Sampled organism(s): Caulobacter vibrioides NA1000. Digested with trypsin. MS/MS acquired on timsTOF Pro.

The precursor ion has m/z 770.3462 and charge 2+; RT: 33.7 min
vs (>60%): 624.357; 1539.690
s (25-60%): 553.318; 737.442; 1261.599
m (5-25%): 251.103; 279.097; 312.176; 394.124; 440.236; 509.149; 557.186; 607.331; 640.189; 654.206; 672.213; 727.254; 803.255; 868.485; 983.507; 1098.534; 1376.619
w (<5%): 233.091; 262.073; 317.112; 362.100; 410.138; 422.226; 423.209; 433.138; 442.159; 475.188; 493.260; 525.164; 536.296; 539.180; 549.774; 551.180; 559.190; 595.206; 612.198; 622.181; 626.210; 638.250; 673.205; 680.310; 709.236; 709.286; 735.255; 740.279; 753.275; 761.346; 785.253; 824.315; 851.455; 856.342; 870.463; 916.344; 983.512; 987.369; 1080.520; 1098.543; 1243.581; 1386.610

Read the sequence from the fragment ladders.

The 2+ precursor ion, m/z 770.3462, has neutral mass 1538.678 Da.

The y ladder begins at 19.018 (water plus a proton) and is read from the C-terminus:
y2 312.176: +293.158 = perhaps H + R (order unknown)
y3 440.236: +128.060 = Q
y4 553.318: +113.082 = L/I
y5 624.357: +71.039 = A
y6 737.442: +113.085 = L/I
y7 868.485: +131.043 = M
y8 983.507: +115.022 = D
y9 1098.534: +115.027 = D
y10 1261.599: +163.065 = Y
y11 1376.619: +115.020 = D
MH+ minus the last y ion: 163.07 = Y

b-ion series, N-terminus onward, starting at 1.007 (a proton):
b2 279.097: +278.090 = perhaps D + Y, or F + M, or M + M(+15.99) (order unknown)
b3 442.159: +163.062 = Y
b4 557.186: +115.027 = D
b5 672.213: +115.027 = D
b6 803.255: +131.042 = M
b7 916.344: +113.089 = L/I
b8 987.369: +71.025 = A

What the steps support is YDYDDMLALQ(293.158 Da); they leave the rest open. L stands for leucine or isoleucine, which have the same mass.

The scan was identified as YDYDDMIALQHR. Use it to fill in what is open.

293.158 Da is HR, whose residues add up to 293.160.
Calculated mass 1538.682 Da; observed 1538.678 Da.

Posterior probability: 99%
Peak assignments: 312.176: y2+; 440.236: y3+; 553.318: y4+; 624.357: y5+; 737.442: y6+; 868.485: y7+; 983.507: y8+; 1098.534: y9+; 549.774: y9++; 1261.599: y10+; 1376.619: y11+; 279.097: b2+; 442.159: b3+; 557.186: b4+; 672.213: b5+; 803.255: b6+; 916.344: b7+; 987.369: b8+; 422.226: y3-H2O+; 423.209: y3-NH3+; 536.296: y4-NH3+; 607.331: y5-NH3+; 851.455: y7-NH3+; 1080.520: y9-H2O+; 1243.581: y10-H2O+; 680.310: y11-NH3++; 539.180: b4-H2O+; 654.206: b5-H2O+; 251.103: a2+; 761.346: p-H2O++; 1539.690: p+; 362.100: internal DDM; 394.124: internal DYD; 475.188: internal DDMI; 509.149: internal DYDD; 525.164: internal YDDM